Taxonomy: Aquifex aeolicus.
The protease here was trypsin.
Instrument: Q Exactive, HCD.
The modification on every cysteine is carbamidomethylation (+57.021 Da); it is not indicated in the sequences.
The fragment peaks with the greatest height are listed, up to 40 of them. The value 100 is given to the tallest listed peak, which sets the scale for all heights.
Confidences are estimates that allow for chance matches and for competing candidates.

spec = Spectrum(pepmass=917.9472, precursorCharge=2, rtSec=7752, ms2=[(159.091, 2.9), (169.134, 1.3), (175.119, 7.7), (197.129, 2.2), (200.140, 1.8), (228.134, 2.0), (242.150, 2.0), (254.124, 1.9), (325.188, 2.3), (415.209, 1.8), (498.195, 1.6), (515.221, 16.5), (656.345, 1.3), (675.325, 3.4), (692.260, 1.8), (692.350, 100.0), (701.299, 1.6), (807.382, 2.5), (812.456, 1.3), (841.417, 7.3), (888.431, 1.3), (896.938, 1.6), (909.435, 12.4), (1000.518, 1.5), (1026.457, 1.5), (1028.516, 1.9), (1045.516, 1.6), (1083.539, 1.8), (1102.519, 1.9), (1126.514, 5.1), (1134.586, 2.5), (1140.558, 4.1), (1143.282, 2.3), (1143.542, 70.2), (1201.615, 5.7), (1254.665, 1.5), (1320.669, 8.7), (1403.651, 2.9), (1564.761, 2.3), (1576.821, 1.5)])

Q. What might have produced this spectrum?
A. NREDWTLIDPYWAR (confidence 99%)

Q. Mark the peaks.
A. imm(W) at 159.091; y1+ at 175.119; b2-NH3+ at 254.124; y3-NH3+ at 415.209; b4-NH3+ at 498.195; b4+ at 515.221; y5-NH3+ at 675.325; y5+ at 692.350; b5+ at 701.299; y6+ at 807.382; parent-NH3++ at 909.435; a8+ at 1000.518; b8+ at 1028.516; b9-NH3+ at 1126.514; y9+ at 1134.586; b9+ at 1143.542; y10+ at 1320.669; b11+ at 1403.651

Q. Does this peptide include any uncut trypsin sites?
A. 1; cleavage was missed after R2.

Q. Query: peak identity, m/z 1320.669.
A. It is y10+ at m/z 1320.669: the last 10 residues (WTLIDPYWAR), charge 1+.

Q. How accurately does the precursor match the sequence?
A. The mass error is 0.0 ppm, as the calculated m/z is 917.9472.

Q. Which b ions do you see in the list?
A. b4, b5, b8, b9 and b11.